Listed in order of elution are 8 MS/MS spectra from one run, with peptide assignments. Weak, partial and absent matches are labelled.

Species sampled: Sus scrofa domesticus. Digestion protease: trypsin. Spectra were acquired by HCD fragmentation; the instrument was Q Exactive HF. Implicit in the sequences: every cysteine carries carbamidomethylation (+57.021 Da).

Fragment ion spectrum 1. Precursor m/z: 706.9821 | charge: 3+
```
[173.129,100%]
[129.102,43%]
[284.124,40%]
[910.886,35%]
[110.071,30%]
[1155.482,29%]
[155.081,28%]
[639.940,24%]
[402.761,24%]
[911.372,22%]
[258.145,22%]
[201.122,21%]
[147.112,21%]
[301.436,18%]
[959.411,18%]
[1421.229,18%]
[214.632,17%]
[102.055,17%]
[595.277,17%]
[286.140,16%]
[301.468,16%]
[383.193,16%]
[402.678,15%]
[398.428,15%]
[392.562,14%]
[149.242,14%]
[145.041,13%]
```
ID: SLPGEVEGGHSSEQETSMEK picked at isotope +1 [probable]
Assigned peaks: 102.06 is Imm-E | 110.07 is Imm-H | 129.10 is y1-H2O | 147.11 is y1 | 155.08 is internal PG | 173.13 is a2 | 201.12 is b2 | 258.15 is y2-H2O | 284.12 is internal PGE | 286.14 is internal GEV | 383.19 is internal PGEV | 595.28 is y5 | 639.94 is y18+++ | 910.89 is y17++ | 959.41 is y18++ | 1155.48 is y10

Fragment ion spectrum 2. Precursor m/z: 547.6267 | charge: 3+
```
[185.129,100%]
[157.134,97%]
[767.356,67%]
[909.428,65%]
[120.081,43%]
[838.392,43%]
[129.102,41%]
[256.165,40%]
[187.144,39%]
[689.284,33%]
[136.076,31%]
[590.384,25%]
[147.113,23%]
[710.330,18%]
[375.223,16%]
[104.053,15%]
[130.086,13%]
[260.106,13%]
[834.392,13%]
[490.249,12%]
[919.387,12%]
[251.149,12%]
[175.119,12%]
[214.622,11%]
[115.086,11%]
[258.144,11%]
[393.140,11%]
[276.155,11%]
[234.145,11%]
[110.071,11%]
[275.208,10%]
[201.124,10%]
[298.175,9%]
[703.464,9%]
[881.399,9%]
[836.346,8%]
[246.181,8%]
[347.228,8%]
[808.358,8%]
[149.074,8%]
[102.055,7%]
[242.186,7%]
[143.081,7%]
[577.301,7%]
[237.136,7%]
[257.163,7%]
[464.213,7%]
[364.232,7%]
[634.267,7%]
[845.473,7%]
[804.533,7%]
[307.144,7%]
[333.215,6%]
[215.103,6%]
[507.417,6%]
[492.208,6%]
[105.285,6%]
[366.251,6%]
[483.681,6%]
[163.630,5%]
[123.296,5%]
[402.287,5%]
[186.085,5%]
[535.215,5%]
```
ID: GSSRDGEFTLTTLKK picked at isotope +1 [probable]
Assigned peaks: 102.06 is Imm-E | 120.08 is Imm-F | 129.10 is y1-H2O | 130.09 is y1-NH3 | 147.11 is y1 | 186.09 is b4-NH3++ | 275.21 is y2 | 590.38 is y5 | 689.28 is b7 | 703.46 is y6 | 804.53 is y7 | 808.36 is a8 | 836.35 is b8 | 919.39 is b9-H2O

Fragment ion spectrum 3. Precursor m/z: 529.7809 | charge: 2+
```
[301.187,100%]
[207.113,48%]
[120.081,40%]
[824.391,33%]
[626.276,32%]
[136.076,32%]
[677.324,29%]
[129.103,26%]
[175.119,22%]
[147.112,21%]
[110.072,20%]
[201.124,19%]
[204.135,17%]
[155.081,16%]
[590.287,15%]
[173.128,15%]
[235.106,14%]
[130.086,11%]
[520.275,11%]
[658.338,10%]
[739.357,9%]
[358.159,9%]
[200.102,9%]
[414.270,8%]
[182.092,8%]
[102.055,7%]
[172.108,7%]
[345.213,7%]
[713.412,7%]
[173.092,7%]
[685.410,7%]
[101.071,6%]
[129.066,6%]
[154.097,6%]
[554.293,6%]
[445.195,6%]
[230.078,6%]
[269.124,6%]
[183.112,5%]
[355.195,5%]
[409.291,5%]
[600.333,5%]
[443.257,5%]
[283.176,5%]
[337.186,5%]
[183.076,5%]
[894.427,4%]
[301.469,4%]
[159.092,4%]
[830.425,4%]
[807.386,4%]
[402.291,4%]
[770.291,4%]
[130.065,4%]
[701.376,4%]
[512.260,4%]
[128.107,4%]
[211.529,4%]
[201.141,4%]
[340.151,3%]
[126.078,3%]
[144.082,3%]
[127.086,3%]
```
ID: QASLEDIPGK picked at isotope +1 [secure]
Protein match: Latexin (LXN, A0A8D1I9F1)
Assigned peaks: 101.07 is a1 | 102.06 is Imm-E | 129.10 is y1-H2O | 130.09 is y1-NH3 | 147.11 is y1 | 172.11 is a2 | 182.09 is b2-H2O | 183.08 is b2-NH3 | 200.10 is b2 | 204.14 is y2 | 269.12 is b3-H2O | 283.18 is y3-H2O | 301.19 is y3 | 340.15 is internal LED-H2O | 358.16 is internal LED | 414.27 is y4 | 445.20 is internal SLED | 520.28 is precursor-H2O++ | 626.28 is b6-H2O | 658.34 is y6 | 739.36 is b7-H2O | 894.43 is b9-NH3

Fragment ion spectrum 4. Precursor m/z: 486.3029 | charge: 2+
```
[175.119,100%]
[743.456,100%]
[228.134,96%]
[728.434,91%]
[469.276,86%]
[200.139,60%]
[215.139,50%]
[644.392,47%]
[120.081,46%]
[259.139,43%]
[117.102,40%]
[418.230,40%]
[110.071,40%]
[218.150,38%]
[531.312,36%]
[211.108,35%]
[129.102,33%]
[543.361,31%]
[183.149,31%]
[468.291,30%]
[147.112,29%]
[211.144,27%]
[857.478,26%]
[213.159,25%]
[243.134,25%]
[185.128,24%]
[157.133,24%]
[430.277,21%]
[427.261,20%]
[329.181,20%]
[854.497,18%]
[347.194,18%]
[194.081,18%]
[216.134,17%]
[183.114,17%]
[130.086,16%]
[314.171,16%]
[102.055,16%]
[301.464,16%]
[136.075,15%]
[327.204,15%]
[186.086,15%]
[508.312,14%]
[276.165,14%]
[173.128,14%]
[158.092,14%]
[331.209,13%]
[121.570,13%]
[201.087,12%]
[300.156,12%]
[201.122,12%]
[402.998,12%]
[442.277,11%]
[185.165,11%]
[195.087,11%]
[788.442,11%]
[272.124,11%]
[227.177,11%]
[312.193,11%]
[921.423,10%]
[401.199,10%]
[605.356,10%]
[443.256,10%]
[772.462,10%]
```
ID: VQVLLAEAK picked at isotope +1 [secure]
Assigned peaks: 102.06 is Imm-E | 129.10 is y1-H2O | 130.09 is y1-NH3 | 147.11 is y1 | 200.14 is a2 | 201.12 is y2-NH3 | 211.11 is b2-NH3 | 218.15 is y2 | 228.13 is b2 | 272.12 is internal AEA | 314.17 is internal LAE | 327.20 is b3 | 329.18 is y3-H2O | 347.19 is y3 | 401.20 is y4-NH3 | 418.23 is y4 | 427.26 is y8-H2O++ | 531.31 is y5 | 644.39 is y6 | 743.46 is y7 | 854.50 is y8-NH3

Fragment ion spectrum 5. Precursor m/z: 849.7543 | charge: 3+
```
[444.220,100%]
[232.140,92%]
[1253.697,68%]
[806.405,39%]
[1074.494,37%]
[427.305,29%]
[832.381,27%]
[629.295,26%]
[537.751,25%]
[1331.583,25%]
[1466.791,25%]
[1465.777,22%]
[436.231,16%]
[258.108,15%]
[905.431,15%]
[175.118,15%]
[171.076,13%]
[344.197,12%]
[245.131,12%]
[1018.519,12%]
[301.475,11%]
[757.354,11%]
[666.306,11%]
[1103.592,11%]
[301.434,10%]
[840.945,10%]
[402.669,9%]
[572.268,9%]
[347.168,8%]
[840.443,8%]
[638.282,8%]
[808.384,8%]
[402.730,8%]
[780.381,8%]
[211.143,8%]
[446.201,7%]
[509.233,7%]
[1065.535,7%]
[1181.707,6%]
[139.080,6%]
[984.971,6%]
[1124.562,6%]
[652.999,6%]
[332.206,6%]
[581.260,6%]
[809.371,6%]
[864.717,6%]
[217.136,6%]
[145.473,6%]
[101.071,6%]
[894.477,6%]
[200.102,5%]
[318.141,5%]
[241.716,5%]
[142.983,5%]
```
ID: VVPLP(ox)GPP(ox)GAEGLP(ox)GSP(ox)GFQGPQGDR [outside chance]
Assigned peaks: 101.07 is Imm-Q | 175.12 is y1 | 258.11 is internal GAE | 318.14 is internal P(ox)GF | 347.17 is y3 | 446.20 is internal P(ox)GFQ | 509.23 is internal P(ox)GPP(ox)GA | 537.75 is y10++ | 572.27 is y5 | 581.26 is y11++ | 629.30 is y6 | 666.31 is y13++ | 757.35 is y7 | 984.97 is y20++ | 1074.49 is y10 | 1103.59 is b12 | 1331.58 is y13

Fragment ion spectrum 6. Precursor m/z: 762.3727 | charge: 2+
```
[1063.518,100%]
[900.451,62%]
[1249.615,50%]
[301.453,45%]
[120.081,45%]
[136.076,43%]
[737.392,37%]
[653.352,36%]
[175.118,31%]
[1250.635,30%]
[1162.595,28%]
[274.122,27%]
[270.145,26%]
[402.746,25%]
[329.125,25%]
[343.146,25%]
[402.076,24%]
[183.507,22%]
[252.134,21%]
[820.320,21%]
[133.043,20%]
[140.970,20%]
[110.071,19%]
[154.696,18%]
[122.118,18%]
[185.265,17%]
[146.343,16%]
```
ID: LCSVYYTSLNFR picked at isotope +1 [secure]
Assigned peaks: 120.08 is Imm-F | 133.04 is Imm-C(cam) | 136.08 is Imm-Y | 175.12 is y1 | 274.12 is b2 | 343.15 is b3-H2O | 737.39 is y6 | 900.45 is y7 | 1063.52 is y8 | 1162.60 is y9 | 1249.62 is y10

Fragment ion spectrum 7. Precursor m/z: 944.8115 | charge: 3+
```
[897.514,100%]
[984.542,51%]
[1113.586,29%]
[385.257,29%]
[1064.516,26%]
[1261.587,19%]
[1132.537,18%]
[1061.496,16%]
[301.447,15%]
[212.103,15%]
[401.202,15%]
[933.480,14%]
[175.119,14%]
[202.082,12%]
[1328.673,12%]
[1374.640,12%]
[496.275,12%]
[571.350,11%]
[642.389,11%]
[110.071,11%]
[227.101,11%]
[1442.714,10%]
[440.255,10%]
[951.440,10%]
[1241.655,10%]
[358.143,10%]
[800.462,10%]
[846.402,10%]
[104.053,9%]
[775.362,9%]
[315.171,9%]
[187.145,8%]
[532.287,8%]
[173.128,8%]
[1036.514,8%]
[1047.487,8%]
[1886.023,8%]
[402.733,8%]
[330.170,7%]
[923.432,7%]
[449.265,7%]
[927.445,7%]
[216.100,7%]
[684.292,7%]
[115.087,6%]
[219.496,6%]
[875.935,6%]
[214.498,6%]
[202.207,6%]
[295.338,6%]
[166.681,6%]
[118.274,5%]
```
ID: MPETNQLHLPNLNSQESPGTASVPLR picked at isotope +2 [secure]
Assigned peaks: 104.05 is Imm-M | 110.07 is Imm-H | 175.12 is y1 | 202.08 is internal NS | 212.10 is internal PN | 216.10 is internal TN | 227.10 is internal PE | 358.14 is b3 | 385.26 is y3 | 440.26 is y9-H2O++ | 449.27 is y9++ | 571.35 is y5 | 642.39 is y6 | 800.46 is y8 | 897.51 is y9 | 951.44 is b8 | 984.54 is y10 | 1047.49 is b9-NH3 | 1064.52 is b9 | 1113.59 is y11 | 1241.66 is y12 | 1328.67 is y13 | 1442.71 is y14

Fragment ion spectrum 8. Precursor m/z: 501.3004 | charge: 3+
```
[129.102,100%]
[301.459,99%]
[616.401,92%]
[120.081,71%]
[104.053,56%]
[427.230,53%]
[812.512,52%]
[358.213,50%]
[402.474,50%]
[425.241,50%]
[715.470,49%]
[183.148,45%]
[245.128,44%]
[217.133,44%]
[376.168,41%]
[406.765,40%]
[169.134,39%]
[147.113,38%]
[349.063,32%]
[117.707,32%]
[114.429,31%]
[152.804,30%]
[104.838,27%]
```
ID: MPFISIPVLDIKK picked at isotope +1 [probable]
Assigned peaks: 104.05 is Imm-M | 120.08 is Imm-F | 129.10 is y1-H2O | 147.11 is y1 | 358.21 is internal PFI | 376.17 is b3 | 406.77 is y7++ | 425.24 is internal PVLD | 616.40 is y5 | 715.47 is y6